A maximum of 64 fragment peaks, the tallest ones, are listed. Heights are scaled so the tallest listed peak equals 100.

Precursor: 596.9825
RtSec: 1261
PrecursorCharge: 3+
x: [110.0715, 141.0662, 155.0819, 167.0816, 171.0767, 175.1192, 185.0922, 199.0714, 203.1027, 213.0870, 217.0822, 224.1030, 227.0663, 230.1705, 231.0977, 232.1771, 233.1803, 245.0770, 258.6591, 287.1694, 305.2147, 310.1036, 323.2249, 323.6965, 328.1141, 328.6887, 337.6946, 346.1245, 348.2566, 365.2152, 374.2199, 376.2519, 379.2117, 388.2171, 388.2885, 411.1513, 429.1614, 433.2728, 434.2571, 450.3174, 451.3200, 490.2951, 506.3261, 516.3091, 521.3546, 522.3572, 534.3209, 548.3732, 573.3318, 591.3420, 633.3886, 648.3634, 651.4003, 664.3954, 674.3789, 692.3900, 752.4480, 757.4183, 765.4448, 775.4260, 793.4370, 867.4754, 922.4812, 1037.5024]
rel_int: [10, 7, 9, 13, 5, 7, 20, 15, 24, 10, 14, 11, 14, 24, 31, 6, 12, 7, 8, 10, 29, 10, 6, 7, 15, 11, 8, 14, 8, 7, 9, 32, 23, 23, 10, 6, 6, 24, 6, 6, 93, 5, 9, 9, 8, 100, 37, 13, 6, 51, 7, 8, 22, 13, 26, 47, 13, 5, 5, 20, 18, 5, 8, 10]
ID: (+304.21)-AGTGTTEDTEAK(+304.21) (high, 99%)
PTMs: a TMTpro tag on the N-terminus and a TMTpro tag on K12
Calculated monoisotopic mass: 1787.9398 Da
Explained intensity: 72%
Cleavages seen: 11 of 11
Protein match: SAP domain-containing ribonucleoprotein (SARNP, P82979)
Neutral mass: 1787.926 Da
Peptide ends: one end was not made by the enzyme
Residues the ladder does not order: none
Explained peaks:
185.0922	int. TT-18
199.0714	int. DT-18
203.1027	int. TT
213.0870	int. TE-18
217.0822	int. DT
227.0663	int. ED-18
231.0977	int. TE
245.0770	int. ED
305.2147	cleaved tag
328.1141	int. TED-18
346.1245	int. TED
348.2566	a1
376.2519	b1
433.2728	b2
451.3200	y1
506.3261	a3
516.3091	b3-18
522.3572	y2
534.3209	b3
573.3318	b4-18
591.3420	b4
633.3886	y3-18
651.4003	y3
664.3954	a5
674.3789	b5-18
692.3900	b5
752.4480	y4
765.4448	a6
775.4260	b6-18
793.4370	b6
867.4754	y5
922.4812	b7
1037.5024	b8

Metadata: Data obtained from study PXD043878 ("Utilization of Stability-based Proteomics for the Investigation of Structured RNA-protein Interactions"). Sample from Homo sapiens. Conditions of this sample: strain: LNCaP; material: nuclear lysate. Proteins were subjected to digestion with trypsin. Precursors were fragmented using HCD; instrument: Orbitrap Exploris 480.